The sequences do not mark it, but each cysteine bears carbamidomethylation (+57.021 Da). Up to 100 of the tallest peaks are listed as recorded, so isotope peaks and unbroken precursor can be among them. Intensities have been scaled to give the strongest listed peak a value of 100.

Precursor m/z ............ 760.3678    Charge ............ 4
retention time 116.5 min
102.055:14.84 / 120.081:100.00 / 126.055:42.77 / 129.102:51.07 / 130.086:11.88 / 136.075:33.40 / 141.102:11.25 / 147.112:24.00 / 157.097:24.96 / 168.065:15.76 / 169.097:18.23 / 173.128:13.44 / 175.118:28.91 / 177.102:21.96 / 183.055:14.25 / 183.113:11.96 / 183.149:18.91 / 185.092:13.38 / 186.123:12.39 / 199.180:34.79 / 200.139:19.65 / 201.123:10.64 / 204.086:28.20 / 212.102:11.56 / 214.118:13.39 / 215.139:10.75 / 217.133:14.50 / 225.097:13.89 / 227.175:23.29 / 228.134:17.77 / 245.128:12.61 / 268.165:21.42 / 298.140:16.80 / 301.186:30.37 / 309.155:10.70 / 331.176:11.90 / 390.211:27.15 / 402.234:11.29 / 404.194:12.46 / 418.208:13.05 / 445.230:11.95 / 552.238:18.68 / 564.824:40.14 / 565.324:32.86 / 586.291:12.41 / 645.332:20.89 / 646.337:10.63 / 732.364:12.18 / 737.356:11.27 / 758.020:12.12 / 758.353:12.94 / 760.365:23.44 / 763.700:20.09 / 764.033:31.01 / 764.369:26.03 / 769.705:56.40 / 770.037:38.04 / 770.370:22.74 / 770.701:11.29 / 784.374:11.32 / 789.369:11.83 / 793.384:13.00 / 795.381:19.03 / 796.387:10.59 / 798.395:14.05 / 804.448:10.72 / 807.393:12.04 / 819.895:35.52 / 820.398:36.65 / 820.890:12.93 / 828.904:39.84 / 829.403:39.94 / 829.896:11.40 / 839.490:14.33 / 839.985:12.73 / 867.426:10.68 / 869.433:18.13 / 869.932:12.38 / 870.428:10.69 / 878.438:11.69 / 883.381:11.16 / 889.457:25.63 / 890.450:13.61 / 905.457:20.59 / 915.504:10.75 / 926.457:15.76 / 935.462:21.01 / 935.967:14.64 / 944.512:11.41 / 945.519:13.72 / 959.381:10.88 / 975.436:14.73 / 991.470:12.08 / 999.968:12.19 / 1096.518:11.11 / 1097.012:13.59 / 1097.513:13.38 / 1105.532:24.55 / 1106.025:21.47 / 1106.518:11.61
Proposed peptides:
1. GFGGVQVSPPNENVAIYNPFRPWWER, carrying a sodium ion in place of a proton (+21.982 Da) at an undetermined site | very likely
Protein: Pancreatic alpha-amylase (AMY2A, P04746) | Protein positions: 51-76
Peak assignments: 102.055 = immonium E; 120.081 = immonium F; 136.075 = immonium Y; 175.118 = y1; 177.102 = a2; 214.118 = internal GGV; 309.155 = internal PPN; 390.211 = a5; 418.208 = b5; 552.238 = internal PPNEN; 645.332 = b7; 646.337 = b7+i; 732.364 = b8; 737.356 = y17³⁺; 760.365 = parent⁴⁺; 769.705 = y18³⁺; 770.037 = y18³⁺+i; 770.370 = y18³⁺+2i; 770.701 = y18³⁺+3i; 784.374 = y11-H2O²⁺; 793.384 = y11²⁺; 819.895 = y12-H2O²⁺; 820.398 = y12-H2O²⁺+i; 828.904 = y12²⁺; 829.403 = y12²⁺+i; 869.433 = y13-H2O²⁺; 869.932 = y13-H2O²⁺+i; 870.428 = y13-H2O²⁺+2i; 878.438 = y13²⁺; 926.457 = b10; 935.462 = y14²⁺; 935.967 = y14²⁺+i; 991.470 = y15-NH3²⁺; 999.968 = y15²⁺; 1096.518 = y17-H2O²⁺; 1097.012 = y17-H2O²⁺+i; 1097.513 = y17-H2O²⁺+2i; 1105.532 = y17²⁺; 1106.025 = y17²⁺+i; 1106.518 = y17²⁺+2i

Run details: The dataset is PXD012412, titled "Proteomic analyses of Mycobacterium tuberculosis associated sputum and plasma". Species in the dataset: Mycobacterium tuberculosis and Homo sapiens. Conditions of this sample: extract: FASP tryptic digest. Enzymatic digestion was performed using trypsin. The instrument was Q Exactive, and the fragmentation method was HCD.